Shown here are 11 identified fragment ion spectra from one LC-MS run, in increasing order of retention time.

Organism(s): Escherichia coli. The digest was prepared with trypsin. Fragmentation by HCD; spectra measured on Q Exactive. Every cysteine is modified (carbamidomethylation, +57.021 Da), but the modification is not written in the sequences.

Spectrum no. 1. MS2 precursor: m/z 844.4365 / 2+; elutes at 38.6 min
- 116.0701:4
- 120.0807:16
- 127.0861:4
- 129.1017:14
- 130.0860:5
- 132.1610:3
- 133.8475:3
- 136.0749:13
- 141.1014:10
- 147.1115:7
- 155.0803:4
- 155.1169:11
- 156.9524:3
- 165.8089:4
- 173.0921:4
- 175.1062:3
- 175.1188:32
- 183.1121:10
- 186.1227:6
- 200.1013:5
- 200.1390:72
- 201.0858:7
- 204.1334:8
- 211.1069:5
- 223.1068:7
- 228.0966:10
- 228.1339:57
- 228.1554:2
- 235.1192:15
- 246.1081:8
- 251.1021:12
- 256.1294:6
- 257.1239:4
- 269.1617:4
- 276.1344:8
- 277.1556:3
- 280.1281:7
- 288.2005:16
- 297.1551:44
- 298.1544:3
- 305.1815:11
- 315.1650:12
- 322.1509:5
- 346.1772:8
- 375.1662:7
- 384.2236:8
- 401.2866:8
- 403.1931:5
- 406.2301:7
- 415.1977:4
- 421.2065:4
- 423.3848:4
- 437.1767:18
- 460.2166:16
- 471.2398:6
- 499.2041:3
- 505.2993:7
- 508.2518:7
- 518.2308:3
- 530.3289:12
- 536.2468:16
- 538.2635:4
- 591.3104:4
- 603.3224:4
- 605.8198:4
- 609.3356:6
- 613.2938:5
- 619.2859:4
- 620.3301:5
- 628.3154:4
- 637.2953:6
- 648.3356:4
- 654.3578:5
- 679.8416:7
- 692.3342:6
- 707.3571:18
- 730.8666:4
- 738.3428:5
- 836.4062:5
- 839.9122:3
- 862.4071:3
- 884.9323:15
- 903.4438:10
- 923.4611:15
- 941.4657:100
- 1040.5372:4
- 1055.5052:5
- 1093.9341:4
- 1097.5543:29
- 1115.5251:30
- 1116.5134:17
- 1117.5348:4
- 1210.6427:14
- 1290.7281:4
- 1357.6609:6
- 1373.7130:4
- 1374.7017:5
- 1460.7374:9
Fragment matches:
ion	m/z
y9	941.47
a2	200.14
b2	228.13
b3-H2O	297.16
y11	1097.55
y7	707.36
int. PHSD	437.18
b4-H2O	460.22
int. PHSDV	536.25
int. PH	235.12
y9-H2O	923.46
y12	1210.64
y1-H2O	129.10
imm Y	136.07
int. SY	251.10
b3	315.17
y3	305.18
y14	1460.74
y2	204.13
y4	406.23
y1	147.11
y5	505.30
int. SY-CO	223.11
y2-H2O	186.12
y9++	471.24
int. PHSDVT	637.30
b2-NH3	211.11
y6	620.33
int. PHS	322.15
y1-NH3	130.09
b6	648.34
int. SYLG	421.21
b5	591.31
y12++	605.82
y10	1040.54
y13	1373.71
y14++	730.87
int. YL	277.16
Proposed sequence: NISYLGVPHSDVTTGK
Match confidence: high

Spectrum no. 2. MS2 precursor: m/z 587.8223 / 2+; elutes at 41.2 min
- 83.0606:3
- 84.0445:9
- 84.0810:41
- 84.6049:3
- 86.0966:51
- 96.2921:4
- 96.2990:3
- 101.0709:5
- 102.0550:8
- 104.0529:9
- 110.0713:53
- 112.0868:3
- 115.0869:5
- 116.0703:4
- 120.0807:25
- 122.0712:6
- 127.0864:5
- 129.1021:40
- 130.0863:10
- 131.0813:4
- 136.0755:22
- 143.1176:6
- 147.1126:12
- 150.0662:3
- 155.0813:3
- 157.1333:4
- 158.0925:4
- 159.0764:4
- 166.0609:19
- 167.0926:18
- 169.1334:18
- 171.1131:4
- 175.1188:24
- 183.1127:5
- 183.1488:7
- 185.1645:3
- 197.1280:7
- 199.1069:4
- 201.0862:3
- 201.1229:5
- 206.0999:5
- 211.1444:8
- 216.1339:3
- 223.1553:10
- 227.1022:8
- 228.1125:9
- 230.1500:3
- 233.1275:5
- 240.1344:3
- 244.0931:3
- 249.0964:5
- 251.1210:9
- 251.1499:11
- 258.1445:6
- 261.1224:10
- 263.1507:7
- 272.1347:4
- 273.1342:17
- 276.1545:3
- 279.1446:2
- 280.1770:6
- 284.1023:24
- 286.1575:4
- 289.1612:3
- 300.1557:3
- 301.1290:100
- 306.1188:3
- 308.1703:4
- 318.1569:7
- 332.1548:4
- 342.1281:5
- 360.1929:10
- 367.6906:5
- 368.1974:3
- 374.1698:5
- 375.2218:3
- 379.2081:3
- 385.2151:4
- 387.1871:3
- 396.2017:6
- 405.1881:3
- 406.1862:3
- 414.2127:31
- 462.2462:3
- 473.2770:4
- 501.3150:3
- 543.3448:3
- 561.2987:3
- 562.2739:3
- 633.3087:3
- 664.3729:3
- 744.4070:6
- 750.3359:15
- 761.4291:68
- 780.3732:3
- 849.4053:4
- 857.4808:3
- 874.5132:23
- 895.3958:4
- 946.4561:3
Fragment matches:
ion	m/z
b2	301.13
y6	761.43
imm H	110.07
imm L/I	86.10
b3	414.21
y1	175.12
y7	874.51
imm Y	136.08
a2	273.13
int. HL	251.15
int. PYV	360.19
int. HL-CO	223.16
int. PY	261.12
int. LP	211.14
int. LP-CO	183.15
b3-H2O	396.20
y6-NH3	744.41
int. PY-CO	233.13
int. LPYV	473.28
y3-NH3	385.22
y1-NH3	158.09
y2-NH3	272.13
y4	501.32
imm R-NH3	112.09
y7-NH3	857.48
y2	289.16
y5	664.37
Proposed sequence: YHLPYVLNR
Match confidence: high

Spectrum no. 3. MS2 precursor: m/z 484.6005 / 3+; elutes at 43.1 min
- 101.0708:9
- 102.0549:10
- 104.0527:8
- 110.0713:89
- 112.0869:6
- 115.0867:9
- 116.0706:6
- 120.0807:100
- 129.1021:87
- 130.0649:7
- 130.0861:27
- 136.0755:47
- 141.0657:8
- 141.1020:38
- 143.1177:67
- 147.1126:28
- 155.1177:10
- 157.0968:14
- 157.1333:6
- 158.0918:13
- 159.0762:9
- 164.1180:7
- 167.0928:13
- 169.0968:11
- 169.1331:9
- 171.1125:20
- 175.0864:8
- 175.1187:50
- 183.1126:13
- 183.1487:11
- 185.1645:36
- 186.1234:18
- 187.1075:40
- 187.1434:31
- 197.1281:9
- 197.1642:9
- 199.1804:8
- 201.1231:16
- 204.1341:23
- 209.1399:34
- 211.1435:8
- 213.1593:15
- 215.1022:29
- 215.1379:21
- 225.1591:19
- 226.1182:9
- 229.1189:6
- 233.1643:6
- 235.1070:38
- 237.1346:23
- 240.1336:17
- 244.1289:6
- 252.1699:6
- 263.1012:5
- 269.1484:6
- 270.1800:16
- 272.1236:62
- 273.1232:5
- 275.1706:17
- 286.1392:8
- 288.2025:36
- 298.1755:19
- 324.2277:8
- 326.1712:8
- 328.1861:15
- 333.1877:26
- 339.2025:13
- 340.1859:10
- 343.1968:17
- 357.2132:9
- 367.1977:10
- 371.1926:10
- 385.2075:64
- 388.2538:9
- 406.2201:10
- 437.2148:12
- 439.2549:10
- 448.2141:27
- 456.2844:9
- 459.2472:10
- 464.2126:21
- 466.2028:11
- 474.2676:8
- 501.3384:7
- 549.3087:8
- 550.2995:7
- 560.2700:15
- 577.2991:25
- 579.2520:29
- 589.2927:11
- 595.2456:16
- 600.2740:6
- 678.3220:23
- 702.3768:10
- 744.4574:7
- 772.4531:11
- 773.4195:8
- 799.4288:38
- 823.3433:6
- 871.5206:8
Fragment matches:
ion	m/z
imm H	110.07
y1-H2O	129.10
y2-NH3	187.11
a2	209.14
y1	147.11
y1-NH3	130.09
y2	204.13
b2	237.13
y2-H2O	186.12
y3	275.17
b6	595.25
b5	466.20
imm E	102.05
y4	388.25
y5	501.34
y7	744.46
Proposed sequence: HVGGDELDKLLAGK
Match confidence: high

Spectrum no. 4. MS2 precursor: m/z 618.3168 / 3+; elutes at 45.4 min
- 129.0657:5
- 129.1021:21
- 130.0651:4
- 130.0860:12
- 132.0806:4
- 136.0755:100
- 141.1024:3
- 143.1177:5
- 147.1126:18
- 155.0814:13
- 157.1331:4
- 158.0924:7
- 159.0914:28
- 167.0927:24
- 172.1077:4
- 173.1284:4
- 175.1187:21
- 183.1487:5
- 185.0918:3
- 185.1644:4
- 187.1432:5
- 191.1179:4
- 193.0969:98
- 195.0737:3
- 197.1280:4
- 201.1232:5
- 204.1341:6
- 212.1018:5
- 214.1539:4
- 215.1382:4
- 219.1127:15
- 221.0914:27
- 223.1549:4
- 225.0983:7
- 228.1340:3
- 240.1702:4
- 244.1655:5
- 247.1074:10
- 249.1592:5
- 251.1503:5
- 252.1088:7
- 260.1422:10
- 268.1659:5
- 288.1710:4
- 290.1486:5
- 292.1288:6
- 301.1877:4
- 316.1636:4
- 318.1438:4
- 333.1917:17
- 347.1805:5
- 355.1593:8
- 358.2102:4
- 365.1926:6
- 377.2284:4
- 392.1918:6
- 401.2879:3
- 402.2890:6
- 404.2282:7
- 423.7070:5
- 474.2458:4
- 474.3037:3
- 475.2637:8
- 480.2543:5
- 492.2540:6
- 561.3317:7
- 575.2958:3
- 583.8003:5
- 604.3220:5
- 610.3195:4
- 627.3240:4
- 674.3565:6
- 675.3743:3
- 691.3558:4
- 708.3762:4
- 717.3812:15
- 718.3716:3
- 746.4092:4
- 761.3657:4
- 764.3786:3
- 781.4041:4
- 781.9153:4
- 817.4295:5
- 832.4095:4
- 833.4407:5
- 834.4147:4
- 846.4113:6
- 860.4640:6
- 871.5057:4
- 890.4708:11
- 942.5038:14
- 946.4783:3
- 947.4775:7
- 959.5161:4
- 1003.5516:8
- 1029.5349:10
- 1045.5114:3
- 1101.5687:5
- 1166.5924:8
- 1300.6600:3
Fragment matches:
ion	m/z
imm Y	136.08
a2	193.10
imm W	159.09
b2	221.09
y1-H2O	129.10
y1	147.11
y2	333.19
y13++	717.38
y8	942.50
int. PG	155.08
y1-NH3	130.09
y9	1029.53
y4	475.26
int. PEQ	355.16
y10	1166.59
int. HS	225.10
y3	404.23
int. PGIHS	492.25
b3	292.13
int. AG	129.07
int. PGI	268.17
y10++	583.80
int. IH	251.15
y2-NH3	316.16
y13-H2O++	708.38
y15++	781.40
int. PEQIAA	610.32
int. IH-CO	223.15
int. SP	185.09
Proposed sequence: GYAGAPGIHSPEQIAAWK
Match confidence: high
Apparently also in the isolation window: NPSISTHLLGSNASSVIR (3+), giving y1 175.12, b2 212.10, y4 474.30, y5 561.33, y7 746.41, y8 833.44, y9 890.47, y10 1003.55

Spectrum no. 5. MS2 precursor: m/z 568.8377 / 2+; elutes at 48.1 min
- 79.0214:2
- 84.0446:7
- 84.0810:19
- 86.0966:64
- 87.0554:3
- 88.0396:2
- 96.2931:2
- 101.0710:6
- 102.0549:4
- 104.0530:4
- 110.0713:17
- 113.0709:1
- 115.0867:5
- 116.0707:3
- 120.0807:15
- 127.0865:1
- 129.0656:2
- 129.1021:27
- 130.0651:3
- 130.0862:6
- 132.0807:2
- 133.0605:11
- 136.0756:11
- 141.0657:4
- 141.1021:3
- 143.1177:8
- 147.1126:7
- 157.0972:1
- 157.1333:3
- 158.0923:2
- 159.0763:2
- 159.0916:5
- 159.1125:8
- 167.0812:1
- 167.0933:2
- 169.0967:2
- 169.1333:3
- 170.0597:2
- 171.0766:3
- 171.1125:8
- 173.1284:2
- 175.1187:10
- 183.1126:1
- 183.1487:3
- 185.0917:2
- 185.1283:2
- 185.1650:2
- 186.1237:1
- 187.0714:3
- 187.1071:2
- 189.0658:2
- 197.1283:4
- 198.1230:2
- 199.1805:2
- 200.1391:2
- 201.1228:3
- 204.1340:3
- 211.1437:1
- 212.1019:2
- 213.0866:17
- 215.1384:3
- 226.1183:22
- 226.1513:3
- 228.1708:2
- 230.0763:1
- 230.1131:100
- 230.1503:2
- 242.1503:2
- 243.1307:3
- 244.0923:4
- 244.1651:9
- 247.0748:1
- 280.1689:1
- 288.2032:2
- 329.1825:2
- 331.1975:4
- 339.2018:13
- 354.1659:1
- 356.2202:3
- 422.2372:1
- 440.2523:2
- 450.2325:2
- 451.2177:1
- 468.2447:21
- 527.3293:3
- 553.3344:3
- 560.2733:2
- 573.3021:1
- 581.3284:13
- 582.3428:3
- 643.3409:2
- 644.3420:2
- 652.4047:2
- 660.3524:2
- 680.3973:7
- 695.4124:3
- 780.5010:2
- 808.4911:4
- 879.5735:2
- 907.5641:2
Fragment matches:
ion	m/z
b2	230.11
imm L/I	86.10
y1-H2O	129.10
imm K-NH3	84.08
b2-NH3	213.09
y2	244.17
y1	147.11
imm Q-NH3	84.04
imm Q	101.07
y1-NH3	130.09
b7	695.41
y9	907.56
b2-H2O	212.10
Proposed sequence: TQAIPALPTPK
Match confidence: fairly high

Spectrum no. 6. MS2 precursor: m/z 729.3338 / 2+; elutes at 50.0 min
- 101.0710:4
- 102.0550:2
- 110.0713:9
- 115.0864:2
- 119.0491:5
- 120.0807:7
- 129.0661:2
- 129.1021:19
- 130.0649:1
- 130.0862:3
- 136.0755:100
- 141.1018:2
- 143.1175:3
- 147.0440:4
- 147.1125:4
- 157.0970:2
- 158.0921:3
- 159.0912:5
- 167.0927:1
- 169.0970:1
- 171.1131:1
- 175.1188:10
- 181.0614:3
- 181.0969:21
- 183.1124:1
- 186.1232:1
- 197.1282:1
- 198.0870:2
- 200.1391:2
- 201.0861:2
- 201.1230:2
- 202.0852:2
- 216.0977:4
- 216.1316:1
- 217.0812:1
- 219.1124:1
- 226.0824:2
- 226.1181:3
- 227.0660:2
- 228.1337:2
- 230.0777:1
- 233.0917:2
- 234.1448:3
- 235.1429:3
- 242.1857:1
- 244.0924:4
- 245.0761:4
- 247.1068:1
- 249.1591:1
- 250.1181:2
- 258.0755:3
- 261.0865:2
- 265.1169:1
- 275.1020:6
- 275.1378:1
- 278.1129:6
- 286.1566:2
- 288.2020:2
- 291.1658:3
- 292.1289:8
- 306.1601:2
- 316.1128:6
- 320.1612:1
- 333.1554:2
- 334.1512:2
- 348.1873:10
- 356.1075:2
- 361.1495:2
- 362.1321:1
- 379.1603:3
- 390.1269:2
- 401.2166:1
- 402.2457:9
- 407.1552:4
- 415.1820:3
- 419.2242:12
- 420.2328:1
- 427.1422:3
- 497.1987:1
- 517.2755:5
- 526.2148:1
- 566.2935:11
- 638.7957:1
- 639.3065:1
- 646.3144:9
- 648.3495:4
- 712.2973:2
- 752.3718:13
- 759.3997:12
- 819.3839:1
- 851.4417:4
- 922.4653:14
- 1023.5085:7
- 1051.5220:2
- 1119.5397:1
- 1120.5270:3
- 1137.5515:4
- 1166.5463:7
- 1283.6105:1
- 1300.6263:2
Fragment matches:
ion	m/z
imm Y	136.08
y1-H2O	129.10
y7	752.37
y5	419.22
y6	566.29
y4	348.19
b2	292.13
imm F	120.08
y11	1166.55
int. DEA	316.11
b2-NH3	275.10
imm W	159.09
int. QD	244.09
y8	851.44
int. QD-CO	216.10
y1	147.11
imm Q	101.07
int. DE	245.08
b3	407.16
y1-NH3	130.09
int. DEAV	415.18
a3	379.16
y3	291.17
y2	234.14
int. AV-CO	143.12
int. EA	201.09
y10	1051.52
imm E	102.06
int. DE-H2O	227.07
int. AG	129.07
int. FAGG	333.16
int. VW	286.16
b3-NH3	390.13
y12-H2O++	638.80
int. AV	171.11
y6-NH3++	275.14
y2-H2O	216.13
y5-H2O	401.22
int. FA	219.11
int. DE-CO	217.08
Proposed sequence: YQDEAVWFAGGSK
Match confidence: fairly high

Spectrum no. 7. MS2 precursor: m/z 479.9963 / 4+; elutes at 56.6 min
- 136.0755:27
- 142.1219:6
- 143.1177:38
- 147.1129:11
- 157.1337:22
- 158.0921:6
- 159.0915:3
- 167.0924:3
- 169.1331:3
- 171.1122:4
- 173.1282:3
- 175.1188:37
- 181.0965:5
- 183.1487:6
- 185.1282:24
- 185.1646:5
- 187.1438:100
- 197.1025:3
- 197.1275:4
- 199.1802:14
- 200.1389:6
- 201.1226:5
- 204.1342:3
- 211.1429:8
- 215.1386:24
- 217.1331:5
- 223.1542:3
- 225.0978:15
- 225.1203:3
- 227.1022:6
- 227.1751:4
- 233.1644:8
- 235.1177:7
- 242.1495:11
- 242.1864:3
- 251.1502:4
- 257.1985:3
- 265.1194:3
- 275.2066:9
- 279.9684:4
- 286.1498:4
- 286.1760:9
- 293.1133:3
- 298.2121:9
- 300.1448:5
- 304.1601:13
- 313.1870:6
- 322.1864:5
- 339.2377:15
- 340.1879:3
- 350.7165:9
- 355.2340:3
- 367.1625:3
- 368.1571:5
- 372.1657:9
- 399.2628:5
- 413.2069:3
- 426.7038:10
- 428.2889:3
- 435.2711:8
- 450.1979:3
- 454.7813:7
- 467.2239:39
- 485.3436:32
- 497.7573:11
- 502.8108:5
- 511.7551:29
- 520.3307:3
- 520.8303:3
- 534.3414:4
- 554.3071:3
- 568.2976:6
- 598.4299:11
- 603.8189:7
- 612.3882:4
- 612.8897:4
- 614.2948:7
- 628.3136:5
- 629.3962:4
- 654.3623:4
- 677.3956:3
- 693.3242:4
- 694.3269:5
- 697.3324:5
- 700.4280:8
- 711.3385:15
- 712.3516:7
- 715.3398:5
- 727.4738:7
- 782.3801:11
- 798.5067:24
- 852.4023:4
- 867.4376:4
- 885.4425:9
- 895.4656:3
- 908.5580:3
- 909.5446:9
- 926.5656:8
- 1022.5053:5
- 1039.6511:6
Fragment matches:
ion	m/z
y3	467.22
a2	143.12
y1	175.12
b9++	511.76
imm Y	136.08
y5	711.34
y2	304.16
y6	782.38
b8	885.44
int. SHF	372.17
b11++	603.82
y4	614.29
y1-NH3	158.09
b10++	568.30
b9	1022.51
int. HIA	322.19
int. TEH	368.16
y5-NH3	694.33
y2-H2O	286.15
b2	171.11
b8-H2O	867.44
y7	895.47
y3-NH3	450.20
Proposed sequence: GISHFITEHIAPFYER
Match confidence: high
Apparently also in the isolation window: TLALLQAELPLKK (3+), giving y1 147.11, b2 215.14, y2 275.21, b3 286.18, y4 485.34, y5 598.43, y6 727.47, y7 798.51, y8 926.57, y9 1039.65

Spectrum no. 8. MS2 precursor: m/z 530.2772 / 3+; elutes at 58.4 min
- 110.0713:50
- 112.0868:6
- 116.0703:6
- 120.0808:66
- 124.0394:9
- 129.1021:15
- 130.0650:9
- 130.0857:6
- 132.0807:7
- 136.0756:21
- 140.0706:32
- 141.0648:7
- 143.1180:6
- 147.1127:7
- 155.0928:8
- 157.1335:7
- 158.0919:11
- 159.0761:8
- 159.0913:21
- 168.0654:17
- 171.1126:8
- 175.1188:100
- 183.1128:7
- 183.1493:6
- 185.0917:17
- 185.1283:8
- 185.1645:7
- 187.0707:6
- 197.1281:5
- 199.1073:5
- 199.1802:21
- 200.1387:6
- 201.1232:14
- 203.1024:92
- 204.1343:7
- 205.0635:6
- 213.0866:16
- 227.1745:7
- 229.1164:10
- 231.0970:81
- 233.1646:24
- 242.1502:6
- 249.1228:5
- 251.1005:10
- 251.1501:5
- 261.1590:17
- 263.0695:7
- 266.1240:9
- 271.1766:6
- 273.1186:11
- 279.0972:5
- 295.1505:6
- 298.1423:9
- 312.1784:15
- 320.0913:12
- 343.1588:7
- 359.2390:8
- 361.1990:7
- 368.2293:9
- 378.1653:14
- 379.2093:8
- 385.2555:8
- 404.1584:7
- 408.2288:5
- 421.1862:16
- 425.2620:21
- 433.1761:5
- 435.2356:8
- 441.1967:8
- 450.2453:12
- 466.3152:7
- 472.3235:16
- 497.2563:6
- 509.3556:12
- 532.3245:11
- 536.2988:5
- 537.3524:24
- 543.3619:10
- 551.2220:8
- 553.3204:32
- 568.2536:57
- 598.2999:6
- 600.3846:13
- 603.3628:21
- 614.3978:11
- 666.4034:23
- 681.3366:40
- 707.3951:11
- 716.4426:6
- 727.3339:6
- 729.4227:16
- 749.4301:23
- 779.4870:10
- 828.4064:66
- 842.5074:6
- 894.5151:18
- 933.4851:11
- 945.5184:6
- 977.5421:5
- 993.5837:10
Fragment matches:
ion	m/z
y1	175.12
imm H	110.07
y4	553.32
y5	666.40
imm Y	136.08
y3	425.26
y7	894.52
y2	312.18
int. DYV	378.17
int. GM(ox)D	320.09
y1-NH3	158.09
y6	779.49
y8	993.58
int. QIH	379.21
b2	171.11
y2-NH3	295.15
a2	143.12
imm R-NH3	112.09
y4-NH3	536.30
b4	433.18
Proposed sequence: LGM(ox)DYVDILQIHR
Match confidence: high
Apparently also in the isolation window: RVPLAPDIDAAIIAR (3+), giving y3 359.24, b4 466.32, y4 472.32, b5 537.35, y5 543.36, y6 614.40, y7 729.42, b7 749.43, y8 842.51, b9 977.54

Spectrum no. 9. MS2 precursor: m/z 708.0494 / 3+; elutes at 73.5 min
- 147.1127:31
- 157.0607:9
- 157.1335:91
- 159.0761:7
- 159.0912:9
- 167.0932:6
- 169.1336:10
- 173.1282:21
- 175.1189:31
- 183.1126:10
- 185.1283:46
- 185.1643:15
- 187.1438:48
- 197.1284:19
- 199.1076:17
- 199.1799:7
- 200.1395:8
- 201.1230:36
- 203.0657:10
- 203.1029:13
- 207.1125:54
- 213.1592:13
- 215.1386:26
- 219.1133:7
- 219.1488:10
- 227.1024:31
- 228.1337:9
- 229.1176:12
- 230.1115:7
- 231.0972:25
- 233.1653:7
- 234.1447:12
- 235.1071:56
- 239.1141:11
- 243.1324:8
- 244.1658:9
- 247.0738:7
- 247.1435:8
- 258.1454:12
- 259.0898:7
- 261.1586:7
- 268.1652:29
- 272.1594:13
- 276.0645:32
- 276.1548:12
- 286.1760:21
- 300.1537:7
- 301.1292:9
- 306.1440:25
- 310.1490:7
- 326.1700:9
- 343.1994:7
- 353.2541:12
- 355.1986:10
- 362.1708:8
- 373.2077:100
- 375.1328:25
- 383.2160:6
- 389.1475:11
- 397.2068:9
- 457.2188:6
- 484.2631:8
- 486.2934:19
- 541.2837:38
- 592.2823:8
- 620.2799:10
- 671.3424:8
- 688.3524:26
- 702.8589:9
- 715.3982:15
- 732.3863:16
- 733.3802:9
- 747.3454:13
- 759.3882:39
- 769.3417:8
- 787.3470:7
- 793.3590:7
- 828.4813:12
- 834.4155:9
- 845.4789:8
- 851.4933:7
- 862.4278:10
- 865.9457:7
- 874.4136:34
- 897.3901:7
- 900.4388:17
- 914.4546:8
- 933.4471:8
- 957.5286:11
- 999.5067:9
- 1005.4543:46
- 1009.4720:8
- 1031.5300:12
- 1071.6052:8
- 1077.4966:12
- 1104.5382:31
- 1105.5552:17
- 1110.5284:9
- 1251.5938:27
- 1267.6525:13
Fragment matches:
ion	m/z
y3	373.21
a2	157.13
b2	185.13
y1	147.11
b3-H2O	268.17
b3	286.18
y4	486.29
y6	715.40
y10	1267.65
y2-H2O	258.15
y2	276.15
y7	828.48
y8	957.53
y3-H2O	355.20
y11++	702.86
int. LTQ	343.20
int. ATH	310.15
int. FATH	457.22
Proposed sequence: ALTLFATHYFELTQLPEK
Match confidence: high

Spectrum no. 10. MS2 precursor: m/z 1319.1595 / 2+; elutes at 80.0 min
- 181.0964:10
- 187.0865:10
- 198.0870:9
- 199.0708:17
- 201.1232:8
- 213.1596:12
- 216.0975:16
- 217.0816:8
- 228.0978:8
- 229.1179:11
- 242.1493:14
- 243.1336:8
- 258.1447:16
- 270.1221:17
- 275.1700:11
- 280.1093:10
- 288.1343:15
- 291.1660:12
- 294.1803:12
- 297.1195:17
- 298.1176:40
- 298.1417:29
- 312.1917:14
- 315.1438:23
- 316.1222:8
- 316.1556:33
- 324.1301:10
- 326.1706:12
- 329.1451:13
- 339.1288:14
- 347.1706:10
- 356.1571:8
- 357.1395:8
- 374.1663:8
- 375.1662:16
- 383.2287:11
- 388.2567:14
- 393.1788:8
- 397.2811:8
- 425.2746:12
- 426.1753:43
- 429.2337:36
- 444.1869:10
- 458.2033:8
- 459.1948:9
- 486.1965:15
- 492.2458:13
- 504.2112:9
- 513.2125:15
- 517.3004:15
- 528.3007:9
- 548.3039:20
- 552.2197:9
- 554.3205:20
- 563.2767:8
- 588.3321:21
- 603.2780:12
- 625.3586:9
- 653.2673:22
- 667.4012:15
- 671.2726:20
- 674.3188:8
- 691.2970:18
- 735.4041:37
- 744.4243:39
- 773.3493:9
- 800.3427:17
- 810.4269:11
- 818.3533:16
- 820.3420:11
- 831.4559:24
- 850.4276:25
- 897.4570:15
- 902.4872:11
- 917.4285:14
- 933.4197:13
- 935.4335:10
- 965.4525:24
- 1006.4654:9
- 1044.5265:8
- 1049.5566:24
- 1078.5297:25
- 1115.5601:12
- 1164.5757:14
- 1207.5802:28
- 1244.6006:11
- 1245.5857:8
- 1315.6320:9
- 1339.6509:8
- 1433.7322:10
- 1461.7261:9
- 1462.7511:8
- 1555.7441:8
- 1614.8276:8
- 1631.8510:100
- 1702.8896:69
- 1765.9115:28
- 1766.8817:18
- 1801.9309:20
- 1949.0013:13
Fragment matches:
ion	m/z
y14	1631.85
y15	1702.89
b3-H2O	426.18
b2-H2O	298.12
y6	735.40
y10	1207.58
y9	1078.53
y7	850.43
y8	965.45
y5	588.33
int. PTLIE	554.32
b6-H2O	671.27
y16	1801.93
y2-NH3	258.14
b7-H2O	818.35
y4	517.30
b4-H2O	513.21
int. PTLIEL	667.40
a2	288.13
int. PTL	312.19
y3	388.26
b8-H2O	917.43
y17	1949.00
int. PTL-H2O	294.18
int. PTLI	425.27
int. APTL	383.23
y2	275.17
b3	444.19
b8	935.43
y12	1433.73
b9	1006.47
int. WQSG	459.19
int. QSGT	374.17
y14-NH3	1614.83
int. SGTF	393.18
Proposed sequence: EWQSGTFVAPTLIELDDFAELQK
Match confidence: high

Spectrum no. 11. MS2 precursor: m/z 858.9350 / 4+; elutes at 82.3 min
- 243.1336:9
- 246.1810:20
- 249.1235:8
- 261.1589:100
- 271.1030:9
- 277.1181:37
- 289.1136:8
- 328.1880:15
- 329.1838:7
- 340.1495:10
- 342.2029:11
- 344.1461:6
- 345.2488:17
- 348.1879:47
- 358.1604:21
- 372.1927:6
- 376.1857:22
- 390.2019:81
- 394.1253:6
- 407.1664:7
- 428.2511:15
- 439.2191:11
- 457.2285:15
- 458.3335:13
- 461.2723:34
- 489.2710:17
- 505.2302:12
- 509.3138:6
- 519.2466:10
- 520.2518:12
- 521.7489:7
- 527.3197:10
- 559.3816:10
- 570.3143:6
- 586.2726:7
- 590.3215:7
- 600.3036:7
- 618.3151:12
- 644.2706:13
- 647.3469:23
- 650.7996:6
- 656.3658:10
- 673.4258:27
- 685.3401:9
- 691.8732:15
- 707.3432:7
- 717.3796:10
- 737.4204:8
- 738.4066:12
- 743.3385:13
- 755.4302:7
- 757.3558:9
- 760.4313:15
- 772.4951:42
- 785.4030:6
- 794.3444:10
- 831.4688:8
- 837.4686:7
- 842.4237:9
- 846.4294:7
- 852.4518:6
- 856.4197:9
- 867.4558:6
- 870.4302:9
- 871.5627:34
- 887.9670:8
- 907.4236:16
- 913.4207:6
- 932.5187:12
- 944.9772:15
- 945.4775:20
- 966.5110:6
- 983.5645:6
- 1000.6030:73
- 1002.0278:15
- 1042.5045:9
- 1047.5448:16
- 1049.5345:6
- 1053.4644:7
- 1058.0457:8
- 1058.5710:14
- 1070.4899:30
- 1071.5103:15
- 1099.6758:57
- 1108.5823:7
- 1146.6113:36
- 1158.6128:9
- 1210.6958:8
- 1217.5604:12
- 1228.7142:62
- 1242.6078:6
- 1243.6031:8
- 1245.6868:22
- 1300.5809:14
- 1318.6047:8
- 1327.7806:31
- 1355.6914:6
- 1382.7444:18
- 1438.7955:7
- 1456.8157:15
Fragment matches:
ion	m/z
y3	261.16
y4	348.19
y11	1146.61
y5	461.27
b10	1070.49
y6	647.35
y12	1245.69
y17++ 13C	945.48
y13	1382.74
y10	1047.54
b9	907.42
y13++	691.87
y7	760.43
y17++	944.98
int. LLDD	457.23
b12-H2O	1300.58
y9	932.52
b11	1217.56
int. LLD	342.20
b8	794.34
b3-H2O	271.10
b12	1318.60
b3	289.11
y8	831.47
y19++	1058.05
y20++	1108.58
b13-H2O++	707.34
int. GPHD	407.17
b10-NH3	1053.46
int. DDY	394.13
b12-H2O++	650.80
y19-NH3++	1049.53
int. LDD	344.15
Proposed sequence: SNSVGPHDLYFTLLDDYLHVVDTALWLSGGK
Match confidence: high